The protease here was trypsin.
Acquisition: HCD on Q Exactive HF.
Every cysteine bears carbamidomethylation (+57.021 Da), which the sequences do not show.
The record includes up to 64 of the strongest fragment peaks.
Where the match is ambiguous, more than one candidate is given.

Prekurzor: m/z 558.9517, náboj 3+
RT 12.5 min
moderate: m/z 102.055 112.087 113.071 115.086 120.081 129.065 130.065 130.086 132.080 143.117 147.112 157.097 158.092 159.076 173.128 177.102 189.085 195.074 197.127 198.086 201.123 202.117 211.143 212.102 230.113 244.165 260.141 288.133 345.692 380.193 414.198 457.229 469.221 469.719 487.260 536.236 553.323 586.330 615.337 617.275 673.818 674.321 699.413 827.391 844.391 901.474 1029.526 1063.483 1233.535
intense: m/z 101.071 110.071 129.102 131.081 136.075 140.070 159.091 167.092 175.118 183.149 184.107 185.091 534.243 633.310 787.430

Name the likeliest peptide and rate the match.
SATWTVQNPHGLHAR (confidence 99%)

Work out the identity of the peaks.
m/z 175.118: y1
m/z 131.081: a2
m/z 101.071: imm(Q)
m/z 159.091: imm(W)
m/z 787.430: y7
m/z 110.071: imm(H)
m/z 159.076: b2
m/z 158.092: y1-NH3
m/z 553.323: y5
m/z 901.474: y8
m/z 112.087: imm(R-NH3)
m/z 1029.526: y9
m/z 345.692: y6 2+

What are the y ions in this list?
y1, y5, y6, y7, y8 and y9.

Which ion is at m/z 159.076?
m/z 159.076 is identified as b2, representing the first 2 residues (SA), charge 1+.